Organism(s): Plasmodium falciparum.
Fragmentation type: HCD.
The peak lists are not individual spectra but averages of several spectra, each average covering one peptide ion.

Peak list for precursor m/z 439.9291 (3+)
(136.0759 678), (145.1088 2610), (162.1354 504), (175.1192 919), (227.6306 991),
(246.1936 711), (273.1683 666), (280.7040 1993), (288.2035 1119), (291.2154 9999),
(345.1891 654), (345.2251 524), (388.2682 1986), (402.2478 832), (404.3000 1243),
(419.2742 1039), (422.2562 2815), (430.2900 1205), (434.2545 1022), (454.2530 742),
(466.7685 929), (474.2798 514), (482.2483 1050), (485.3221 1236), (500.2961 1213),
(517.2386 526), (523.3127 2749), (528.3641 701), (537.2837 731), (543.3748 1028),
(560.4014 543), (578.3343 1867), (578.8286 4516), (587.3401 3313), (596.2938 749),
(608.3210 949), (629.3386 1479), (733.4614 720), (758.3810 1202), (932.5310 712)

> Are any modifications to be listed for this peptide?
The answer is yes: an iTRAQ 4-plex tag on the N-terminus and an iTRAQ 4-plex tag on K8.

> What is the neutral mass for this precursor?
Neutral mass: 1316.765 Da; formula: (m/z − 1.00728) × 3.

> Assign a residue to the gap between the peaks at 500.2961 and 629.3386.
The gap equals 129.0425 and corresponds to glutamate (E), which has a residue mass of 129.0426.

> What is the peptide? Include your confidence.
(itraq4)-QLNEEIRK(itraq4) - 0.99

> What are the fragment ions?
291.2154 y_1 | 523.3127 y_7^2+ | 145.1088 intact tag | 280.7040 y_3^2+ | 629.3386 b_4 | 500.2961 b_3 | 430.2900 y_2-17 | 758.3810 b_5 | 543.3748 y_3-17 | 434.2545 precursor-17^3+ | 466.7685 y_6^2+ | 932.5310 y_6 | 273.1683 b_1 | 560.4014 y_3 | 345.2251 y_4^2+

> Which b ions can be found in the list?
b1, b3, b4 and b5.

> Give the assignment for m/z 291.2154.
The ion observed at m/z 291.2154 is y_1. It represents the last residue (K), charge 1+.

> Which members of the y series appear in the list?
y1, y3, y4, y6 and y7.